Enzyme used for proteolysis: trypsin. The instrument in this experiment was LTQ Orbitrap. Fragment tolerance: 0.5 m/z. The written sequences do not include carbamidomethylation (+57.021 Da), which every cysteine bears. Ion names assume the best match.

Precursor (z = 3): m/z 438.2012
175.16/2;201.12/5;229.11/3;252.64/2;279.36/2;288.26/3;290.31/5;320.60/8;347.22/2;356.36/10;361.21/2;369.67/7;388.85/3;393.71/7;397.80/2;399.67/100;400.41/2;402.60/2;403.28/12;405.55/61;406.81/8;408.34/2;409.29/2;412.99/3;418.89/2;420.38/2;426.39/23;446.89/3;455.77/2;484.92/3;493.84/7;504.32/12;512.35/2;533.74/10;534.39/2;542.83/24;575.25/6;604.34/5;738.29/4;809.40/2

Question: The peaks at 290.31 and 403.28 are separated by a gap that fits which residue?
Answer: Observed 112.97, residue mass 113.08, matched to leucine or isoleucine (L/I).

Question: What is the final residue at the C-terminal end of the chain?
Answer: The residue is arginine (R).

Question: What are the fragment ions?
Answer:
175.16 → y1
201.12 → a2
229.11 → b2
288.26 → y5 2+
290.31 → y2
320.60 → b6-H3PO4 2+
356.36 → b7-H3PO4 2+
369.67 → b6 2+
403.28 → y3
405.55 → parent-H3PO4 3+
406.81 → b8-H3PO4 2+
446.89 → b8-H2O 2+
493.84 → y9-H3PO4 2+
504.32 → y4
533.74 → y9-H2O 2+
542.83 → y9 2+
575.25 → y5
738.29 → b6
809.40 → b7

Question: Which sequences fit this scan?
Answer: DLS[+79.9663]RGEATLDR
How sure: confident

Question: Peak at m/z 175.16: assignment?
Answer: For m/z 175.16, the assignment is y1: the last residue (R), charge 1+.

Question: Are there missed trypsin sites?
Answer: 1 altogether: after R4.

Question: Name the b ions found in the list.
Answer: b2, b6 and b7.